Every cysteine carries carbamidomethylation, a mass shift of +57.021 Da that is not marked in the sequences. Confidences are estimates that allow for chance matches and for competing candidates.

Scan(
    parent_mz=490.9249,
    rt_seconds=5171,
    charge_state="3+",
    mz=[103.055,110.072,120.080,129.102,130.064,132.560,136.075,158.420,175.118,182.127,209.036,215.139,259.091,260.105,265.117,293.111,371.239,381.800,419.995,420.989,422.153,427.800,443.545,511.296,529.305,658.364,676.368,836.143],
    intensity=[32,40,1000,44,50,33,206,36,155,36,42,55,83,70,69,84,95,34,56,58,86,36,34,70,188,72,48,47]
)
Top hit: YEEILFFGTPVR
Match probability: 99%
Also possible: none
Elemental formula: C71H103N15O19; Calculated mass: 1469.7555 Da; Precursor error: -1.8 ppm; Share of listed intensity explained: 75%; Bonds covered: 6 of 11; Source protein: Putative Vitamin B12 transporter BtuB (NITMOv2_1830, A0A0K2GBC1); Neutral mass: 1469.753 Da
Fragment matches:
- 120.08: immonium F
- 136.08: immonium Y
- 175.12: y1
- 259.09: int EE
- 265.12: a2
- 293.11: b2
- 371.24: y3
- 422.15: b3
- 511.30: y5-H2O
- 529.31: y5
- 658.36: y6-H2O
- 676.37: y6

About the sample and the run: The sample was taken from Nitrospira moscoviensis. Recorded for this sample: run type: fraction series; strain: M-1; genome: NZ_CP011801.1; material: cells; medium: NOB mineral salts medium with nitrite; setting: membrane bioreactor, steady state; extract: soluble protein fraction, high pH reversed-phase fractionated; fraction: high pH fraction 8. Proteins were subjected to digestion with trypsin. What were the spectra measured on? Q Exactive.